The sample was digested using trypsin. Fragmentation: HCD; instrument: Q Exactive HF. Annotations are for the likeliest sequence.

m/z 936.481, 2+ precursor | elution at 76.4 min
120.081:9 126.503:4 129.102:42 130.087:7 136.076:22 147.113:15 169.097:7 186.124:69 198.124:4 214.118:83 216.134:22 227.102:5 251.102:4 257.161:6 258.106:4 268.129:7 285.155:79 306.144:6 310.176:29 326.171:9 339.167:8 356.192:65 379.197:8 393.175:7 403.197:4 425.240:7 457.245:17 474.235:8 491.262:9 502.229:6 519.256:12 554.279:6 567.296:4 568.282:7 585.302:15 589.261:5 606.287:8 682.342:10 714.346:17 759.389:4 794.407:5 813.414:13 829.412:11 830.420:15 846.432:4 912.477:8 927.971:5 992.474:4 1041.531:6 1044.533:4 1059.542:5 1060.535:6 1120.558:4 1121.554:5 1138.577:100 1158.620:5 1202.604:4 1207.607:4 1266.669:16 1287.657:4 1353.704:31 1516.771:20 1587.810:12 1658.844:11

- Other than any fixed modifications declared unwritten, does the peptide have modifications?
  None.

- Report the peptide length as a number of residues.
  The peptide is 16 residues long.

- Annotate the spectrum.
  120.081 is immonium F | 129.102 is y1-H2O | 130.087 is y1-NH3 | 136.076 is immonium Y | 147.113 is y1 | 186.124 is a2 | 198.124 is int SK-H2O | 214.118 is b2 | 216.134 is int SK | 227.102 is int PE | 251.102 is int YS | 257.161 is a3 | 258.106 is int EQ | 268.129 is b3-NH3 | 285.155 is b3 | 306.144 is int AAY | 310.176 is y2 | 326.171 is int PEV | 339.167 is b4-NH3 | 356.192 is b4 | 379.197 is int YSK | 393.175 is int AAYS | 425.240 is int PEVV | 457.245 is y3 | 491.262 is a5 | 502.229 is b5-NH3 | 519.256 is b5 | 554.279 is int PEVVE | 567.296 is y4-H2O | 568.282 is y4-NH3 | 585.302 is y4 | 589.261 is b6-NH3 | 606.287 is b6 | 682.342 is int PEVVEQ | 714.346 is y5 | 794.407 is y13 2+ | 813.414 is y6 | 912.477 is y7 | 927.971 is parent-NH3 2+ | 1041.531 is y8 | 1059.542 is b10 | 1120.558 is y9-H2O | 1121.554 is y9-NH3 | 1138.577 is y9 | 1158.620 is b11 | 1266.669 is y10 | 1287.657 is b12 | 1353.704 is y11 | 1516.771 is y12 | 1587.810 is y13 | 1658.844 is y14

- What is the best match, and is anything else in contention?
  1) NVAAYSKPEVVEQFYK (99%)

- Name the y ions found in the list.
  y1, y2, y3, y4, y5, y6, y7, y8, y9, y10, y11, y12, y13 and y14.

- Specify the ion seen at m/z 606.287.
  m/z: 606.287 | Ion: b6 | Description: the first 6 residues (NVAAYS), charge 1+

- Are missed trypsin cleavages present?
  No site was missed.

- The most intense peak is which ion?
  m/z 1138.577, ion y9, the last 9 residues (PEVVEQFYK), charge 1+.